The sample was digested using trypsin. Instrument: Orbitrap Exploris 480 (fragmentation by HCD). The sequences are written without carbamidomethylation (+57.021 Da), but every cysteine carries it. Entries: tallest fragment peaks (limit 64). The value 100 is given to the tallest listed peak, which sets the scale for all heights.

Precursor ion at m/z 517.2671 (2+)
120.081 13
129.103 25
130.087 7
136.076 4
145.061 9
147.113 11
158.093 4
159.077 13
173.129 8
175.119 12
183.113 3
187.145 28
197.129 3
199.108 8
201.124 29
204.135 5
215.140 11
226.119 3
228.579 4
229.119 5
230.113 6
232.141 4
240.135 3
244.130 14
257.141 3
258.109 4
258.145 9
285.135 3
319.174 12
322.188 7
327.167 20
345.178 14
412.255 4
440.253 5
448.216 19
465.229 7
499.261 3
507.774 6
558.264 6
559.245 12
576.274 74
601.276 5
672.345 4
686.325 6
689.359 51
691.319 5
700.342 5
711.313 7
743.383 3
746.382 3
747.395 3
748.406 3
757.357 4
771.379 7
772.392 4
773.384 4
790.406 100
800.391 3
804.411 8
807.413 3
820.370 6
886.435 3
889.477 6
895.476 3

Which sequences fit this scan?
SGVTIQESGR
Conf.: 99%

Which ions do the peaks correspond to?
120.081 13 unassigned
129.103 25 unassigned
130.087 7 unassigned
136.076 4 unassigned
145.061 9 b2
147.113 11 unassigned
158.093 4 y1-NH3
159.077 13 unassigned
173.129 8 int VT-CO
175.119 12 y1
183.113 3 int VT-H2O
187.145 28 int TI-CO
197.129 3 int TI-H2O
199.108 8 unassigned
201.124 29 int VT
204.135 5 unassigned
215.140 11 int TI
226.119 3 b3-H2O
228.579 4 unassigned
229.119 5 unassigned
230.113 6 int QE-CO
232.141 4 y2
240.135 3 int GVT-H2O
244.130 14 b3
257.141 3 unassigned
258.109 4 int QE
258.145 9 int GVT
285.135 3 unassigned
319.174 12 y3
322.188 7 unassigned
327.167 20 b4-H2O
345.178 14 b4
412.255 4 unassigned
440.253 5 b5-H2O
448.216 19 y4
465.229 7 unassigned
499.261 3 unassigned
507.774 6 unassigned
558.264 6 y5-H2O
559.245 12 y5-NH3
576.274 74 y5
601.276 5 unassigned
672.345 4 unassigned
686.325 6 unassigned
689.359 51 y6
691.319 5 unassigned
700.342 5 unassigned
711.313 7 unassigned
743.383 3 unassigned
746.382 3 unassigned
747.395 3 unassigned
748.406 3 unassigned
757.357 4 unassigned
771.379 7 unassigned
772.392 4 y7-H2O
773.384 4 y7-NH3
790.406 100 y7
800.391 3 unassigned
804.411 8 unassigned
807.413 3 unassigned
820.370 6 unassigned
886.435 3 unassigned
889.477 6 y8
895.476 3 unassigned